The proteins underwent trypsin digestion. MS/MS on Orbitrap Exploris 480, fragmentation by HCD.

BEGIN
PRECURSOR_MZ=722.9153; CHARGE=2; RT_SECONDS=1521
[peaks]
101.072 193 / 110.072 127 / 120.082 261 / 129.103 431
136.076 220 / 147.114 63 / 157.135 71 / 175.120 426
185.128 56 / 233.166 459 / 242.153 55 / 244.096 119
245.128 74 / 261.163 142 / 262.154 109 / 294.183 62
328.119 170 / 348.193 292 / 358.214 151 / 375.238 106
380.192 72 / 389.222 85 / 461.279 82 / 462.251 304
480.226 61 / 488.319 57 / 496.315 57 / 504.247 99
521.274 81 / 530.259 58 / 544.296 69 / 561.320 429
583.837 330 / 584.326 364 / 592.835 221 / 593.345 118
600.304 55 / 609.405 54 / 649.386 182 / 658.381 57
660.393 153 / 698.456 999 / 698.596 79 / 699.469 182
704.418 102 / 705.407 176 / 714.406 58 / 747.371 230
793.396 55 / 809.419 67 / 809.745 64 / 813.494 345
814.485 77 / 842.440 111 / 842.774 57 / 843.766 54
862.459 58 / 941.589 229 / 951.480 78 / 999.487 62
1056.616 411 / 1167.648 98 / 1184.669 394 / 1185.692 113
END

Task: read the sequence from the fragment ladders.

Precursor m/z 722.9153 at 2+ works out to 1443.816 Da neutral mass.

y series, C-terminal end first, starting from the mass of water plus a proton (19.018):
y1 175.120: +156.102 = R
y2 262.154: +87.034 = S
y3 375.238: +113.084 = L/I
y4 488.319: +113.081 = L/I
y6 698.456: +210.137 = possibly L/I + P
y7 813.494: +115.038 = D
y8 941.589: +128.095 = K
y9 1056.616: +115.027 = D
y10 1184.669: +128.053 = Q
From the final y ion to the full peptide (MH+): 260.15 = possibly F + L/I

b series (read from the N-terminus; start 1.007, a proton):
b2 261.163: +260.156 = possibly F + L/I
b3 389.222: +128.059 = Q
b4 504.247: +115.025 = D
b6 747.371: +243.124 = possibly D + K, or R + S

Putting the steps together: <260.156>QDKD<210.137>LLSR. This is not a full sequence. Leu and Ile weigh the same, so both are written L.

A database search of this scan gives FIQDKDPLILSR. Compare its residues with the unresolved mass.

260.156: FI, 260.152 by calculation
210.137: PL, 210.137 by calculation
Calculated mass 1443.809 Da; observed 1443.816 Da.

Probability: 0.99
Matched peaks: Imm-Q = 101.07 | Imm-F = 120.08 | y1 = 175.12 | a2 = 233.17 | IQ internal = 242.15 | QD internal = 244.10 | y2-NH3 = 245.13 | b2 = 261.16 | y2 = 262.15 | y3-NH3 = 358.21 | y3 = 375.24 | b3 = 389.22 | y4 = 488.32 | b4 = 504.25 | b10-NH3++ = 583.84 | y10-NH3++ = 584.33 | y10++ = 592.84 | y11++ = 649.39 | y6 = 698.46 | parent-NH3++ = 714.41 | b6 = 747.37 | y7 = 813.49 | y8 = 941.59 | y9 = 1056.62 | y10-NH3 = 1167.65 | y10 = 1184.67